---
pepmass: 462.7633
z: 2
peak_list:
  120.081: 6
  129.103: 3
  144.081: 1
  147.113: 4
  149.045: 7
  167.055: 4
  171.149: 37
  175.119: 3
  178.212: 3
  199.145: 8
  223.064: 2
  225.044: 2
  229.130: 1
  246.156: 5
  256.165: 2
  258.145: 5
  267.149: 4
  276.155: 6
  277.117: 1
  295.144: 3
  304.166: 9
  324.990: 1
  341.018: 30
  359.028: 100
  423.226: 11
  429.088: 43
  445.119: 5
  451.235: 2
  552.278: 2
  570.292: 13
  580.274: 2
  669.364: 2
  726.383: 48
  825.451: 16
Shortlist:
- VVGVFFEK | secure, 99%
Modifications: none | Calculated mass: 923.5117 Da | Precursor mass error: +0.4 ppm | Explained intensity: 47% | Precursor neutral mass: 923.512 Da | Order not fixed by the main ion series: none
Peak annotations: 726.383 -> y6, 171.149 -> a2, 825.451 -> y7, 570.292 -> y4, 423.226 -> y3, 304.166 -> internal GVF, 199.145 -> b2, 276.155 -> y2, 120.081 -> imm(F), 258.145 -> y2-H2O, 267.149 -> internal FF-CO, 147.113 -> y1, 295.144 -> internal FF, 129.103 -> y1-H2O, 451.235 -> internal GVFF, 669.364 -> y5, 552.278 -> y4-H2O, 256.165 -> b3, 277.117 -> internal FE

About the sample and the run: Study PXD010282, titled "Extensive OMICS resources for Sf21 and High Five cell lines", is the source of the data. The study's record names Spodoptera frugiperda and Trichoplusia ni. Recorded for this sample: strain: High Five; material: cells; extract: tryptic peptides, high pH reversed-phase prefractionated; method: MaxQuant Andromeda peak list, HCD FTMS. Protease used: trypsin. The software merged each recognised isotope cluster into one peak at charge 1.